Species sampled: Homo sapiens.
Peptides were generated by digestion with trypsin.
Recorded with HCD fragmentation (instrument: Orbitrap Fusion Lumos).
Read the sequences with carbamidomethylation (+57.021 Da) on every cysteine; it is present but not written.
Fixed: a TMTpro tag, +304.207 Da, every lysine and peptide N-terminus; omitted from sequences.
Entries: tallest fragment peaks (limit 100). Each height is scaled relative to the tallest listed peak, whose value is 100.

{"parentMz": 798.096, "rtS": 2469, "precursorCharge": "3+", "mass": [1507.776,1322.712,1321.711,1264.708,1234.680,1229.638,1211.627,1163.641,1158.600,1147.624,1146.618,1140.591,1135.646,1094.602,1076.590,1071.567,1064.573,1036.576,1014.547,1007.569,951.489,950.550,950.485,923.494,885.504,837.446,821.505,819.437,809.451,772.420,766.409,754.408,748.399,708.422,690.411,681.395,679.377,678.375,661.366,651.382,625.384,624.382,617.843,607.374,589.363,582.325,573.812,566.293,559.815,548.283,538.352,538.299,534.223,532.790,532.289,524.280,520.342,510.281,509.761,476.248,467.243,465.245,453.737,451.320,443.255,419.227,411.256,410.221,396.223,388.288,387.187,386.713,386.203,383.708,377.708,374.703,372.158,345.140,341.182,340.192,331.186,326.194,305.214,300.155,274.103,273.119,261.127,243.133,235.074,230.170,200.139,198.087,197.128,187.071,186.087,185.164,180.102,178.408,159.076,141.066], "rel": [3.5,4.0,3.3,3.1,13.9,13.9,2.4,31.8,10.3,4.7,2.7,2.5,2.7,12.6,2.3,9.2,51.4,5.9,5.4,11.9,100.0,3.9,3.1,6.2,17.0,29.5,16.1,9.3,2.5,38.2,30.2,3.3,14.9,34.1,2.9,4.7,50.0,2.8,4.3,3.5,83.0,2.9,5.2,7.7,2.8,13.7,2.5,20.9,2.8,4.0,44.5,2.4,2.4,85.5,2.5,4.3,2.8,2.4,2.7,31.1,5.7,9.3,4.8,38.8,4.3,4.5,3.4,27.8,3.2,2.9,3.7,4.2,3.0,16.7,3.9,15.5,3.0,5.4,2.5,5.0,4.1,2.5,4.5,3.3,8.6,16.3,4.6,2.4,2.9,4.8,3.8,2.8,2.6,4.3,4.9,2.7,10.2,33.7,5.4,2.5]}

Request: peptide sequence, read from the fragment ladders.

The 3+ precursor at m/z 798.096 corresponds to a neutral mass of 2391.266 Da.

y ladder as read from the C-terminus, with water plus a proton (19.018) as the base:
y1 451.320: +432.302 = K(+304.21)
y2 538.352: +87.032 = S
y3 625.384: +87.032 = S
y4 772.420: +147.036 = M(+15.99)
y5 885.504: +113.084 = L/I
y6 1014.547: +129.043 = E
y7 1071.567: +57.020 = G
y8 1158.600: +87.033 = S
y9 1229.638: +71.038 = A
Mass difference, last y ion to MH+: 1162.64 = an unresolved gap

Beginning at a proton (1.007), read the b ions from the N-terminus:
b1 465.245: +464.238 = C(+57.02) with the terminal +304.21
b2 566.293: +101.048 = T
b3 679.377: +113.084 = L/I
b4 766.409: +87.032 = S
b5 837.446: +71.037 = A
b6 951.489: +114.043 = N
b7 1064.573: +113.084 = L/I
b8 1163.641: +99.068 = V
b9 1234.680: +71.039 = A
b10 1321.711: +87.031 = S
b(n) 1507.776: +186.065 = tentatively W, or A + D, or E + G, order unknown

So the match is CTLSANLVASGELM[Oxidation]SSK, and its mass works out to 2391.263 Da. Note that the steps do not separate L from I.

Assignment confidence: 0.99
Interpreted peaks: 451.320 y1 +K, 538.352 y2 +S, 625.384 y3 +S, 772.420 y4 +M[Oxidation], 386.713 y4(2+), 885.504 y5 +L, 443.255 y5(2+), 1014.547 y6 +E, 1071.567 y7 +G, 1158.600 y8 +S, 1229.638 y9 +A, 465.245 b1 +C, 566.293 b2 +T, 679.377 b3 +L, 766.409 b4 +S, 837.446 b5 +A, 951.489 b6 +N, 1064.573 b7 +L, 1163.641 b8 +V, 1234.680 b9 +A, 1321.711 b10 +S, 1507.776 b12 +GE, 520.342 y2-H2O, 607.374 y3-H2O, 708.422 y4-CH4SO, 754.408 y4-H2O, 377.708 y4-H2O(2+), 821.505 y5-CH4SO, 411.256 y5-CH4SO(2+), 950.550 y6-CH4SO, 1007.569 y7-CH4SO, 1094.602 y8-CH4SO, 1140.591 y8-H2O, 1211.627 y9-H2O, 1264.708 y10-CH4SO, 548.283 b2-H2O, 661.366 b3-H2O, 748.399 b4-H2O, 819.437 b5-H2O, 1146.618 b8-NH3, 538.299 a2, 651.382 a3, 809.451 a5, 923.494 a6, 1036.576 a7, 1135.646 a8, 141.066 internal SA-H2O, 159.076 internal SA, 186.087 internal AN, 187.071 internal GE, 235.074 internal M[Oxidation]S, 243.133 internal EL, 261.127 internal LM[Oxidation], 273.119 internal SAN, 274.103 internal SGE, 300.155 internal GEL, 345.140 internal ASGE, 386.203 internal LSAN, 387.187 internal SGEL, 305.214 whole tag, 1322.712 b10 M+1